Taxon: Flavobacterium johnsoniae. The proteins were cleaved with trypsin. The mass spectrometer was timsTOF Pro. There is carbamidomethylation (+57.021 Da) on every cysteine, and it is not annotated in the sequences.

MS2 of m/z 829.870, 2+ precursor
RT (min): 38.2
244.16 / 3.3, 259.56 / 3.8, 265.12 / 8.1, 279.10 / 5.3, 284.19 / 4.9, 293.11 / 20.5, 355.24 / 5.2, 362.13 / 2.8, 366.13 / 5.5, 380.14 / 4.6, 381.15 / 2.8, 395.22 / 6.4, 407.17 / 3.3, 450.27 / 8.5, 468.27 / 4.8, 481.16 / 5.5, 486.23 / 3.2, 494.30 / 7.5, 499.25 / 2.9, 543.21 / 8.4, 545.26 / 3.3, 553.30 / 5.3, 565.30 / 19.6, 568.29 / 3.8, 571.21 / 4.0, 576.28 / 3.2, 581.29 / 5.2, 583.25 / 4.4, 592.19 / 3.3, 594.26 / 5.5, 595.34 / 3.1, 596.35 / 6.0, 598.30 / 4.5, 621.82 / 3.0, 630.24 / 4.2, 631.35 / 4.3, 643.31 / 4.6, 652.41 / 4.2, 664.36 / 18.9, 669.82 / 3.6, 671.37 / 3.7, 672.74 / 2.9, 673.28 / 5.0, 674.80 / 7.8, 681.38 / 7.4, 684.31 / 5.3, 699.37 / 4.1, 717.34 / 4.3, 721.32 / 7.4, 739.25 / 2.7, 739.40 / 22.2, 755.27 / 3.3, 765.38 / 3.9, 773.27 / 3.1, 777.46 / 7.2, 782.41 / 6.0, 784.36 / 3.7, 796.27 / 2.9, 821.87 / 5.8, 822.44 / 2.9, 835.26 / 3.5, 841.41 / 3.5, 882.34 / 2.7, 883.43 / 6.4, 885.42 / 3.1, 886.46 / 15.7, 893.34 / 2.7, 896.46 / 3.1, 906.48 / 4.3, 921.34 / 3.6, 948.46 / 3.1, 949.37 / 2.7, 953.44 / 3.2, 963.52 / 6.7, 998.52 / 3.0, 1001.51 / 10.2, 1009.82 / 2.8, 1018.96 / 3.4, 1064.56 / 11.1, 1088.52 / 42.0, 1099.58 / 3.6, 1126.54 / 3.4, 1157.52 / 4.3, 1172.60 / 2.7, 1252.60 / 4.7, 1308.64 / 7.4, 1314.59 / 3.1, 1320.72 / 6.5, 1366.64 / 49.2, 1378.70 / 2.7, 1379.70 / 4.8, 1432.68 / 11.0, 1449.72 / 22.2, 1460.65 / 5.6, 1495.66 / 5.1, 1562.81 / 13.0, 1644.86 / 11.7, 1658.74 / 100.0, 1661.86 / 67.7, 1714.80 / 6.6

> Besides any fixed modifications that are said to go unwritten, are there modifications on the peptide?
Yes, the peptide is modified: deamidation on N3.

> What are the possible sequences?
{"YEN(deam)YSDFGSTVTFK": 0.90}

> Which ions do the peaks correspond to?
395.22  y3
494.30  y4
595.34  y5
739.40  y7
886.46  y8
1001.51  y9
1088.52  y10
1366.64  y12
1495.66  y13
293.11  b2
571.21  b4
773.27  b6
664.36  y6-H2O
674.80  y12-H2O^2+
755.27  b6-H2O
265.12  a2
380.14  a3
1658.74  prec
366.13  internal N(deam)YS
481.16  internal N(deam)YSD